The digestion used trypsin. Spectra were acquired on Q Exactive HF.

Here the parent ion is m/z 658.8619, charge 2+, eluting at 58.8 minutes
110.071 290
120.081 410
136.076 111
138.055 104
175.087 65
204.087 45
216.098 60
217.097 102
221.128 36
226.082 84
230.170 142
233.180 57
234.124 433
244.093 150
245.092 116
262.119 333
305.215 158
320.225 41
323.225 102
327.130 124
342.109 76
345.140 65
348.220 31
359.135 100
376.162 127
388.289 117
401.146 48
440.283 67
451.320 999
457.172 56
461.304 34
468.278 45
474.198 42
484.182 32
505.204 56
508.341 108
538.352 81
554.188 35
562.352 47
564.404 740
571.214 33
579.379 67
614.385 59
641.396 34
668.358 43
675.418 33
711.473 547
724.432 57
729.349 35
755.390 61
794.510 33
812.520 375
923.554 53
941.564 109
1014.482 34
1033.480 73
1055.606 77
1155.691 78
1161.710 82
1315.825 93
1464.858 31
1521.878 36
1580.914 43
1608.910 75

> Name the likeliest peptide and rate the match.
NFNETFLK(tmtpro)
Reliability: 0.99

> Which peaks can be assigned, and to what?
120.081 -> imm F, 216.098 -> internal NE-CO, 226.082 -> internal NE-H2O, 234.124 -> a2, 244.093 -> internal NE, 245.092 -> b2-NH3, 262.119 -> b2, 305.215 -> intact tag, 327.130 -> internal NET-H2O, 345.140 -> internal NET, 359.135 -> b3-NH3, 376.162 -> b3, 451.320 -> y1, 505.204 -> b4, 564.404 -> y2, 711.473 -> y3, 794.510 -> y4-H2O, 812.520 -> y4, 923.554 -> y5-H2O, 941.564 -> y5, 1055.606 -> y6

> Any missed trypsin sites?
There are none.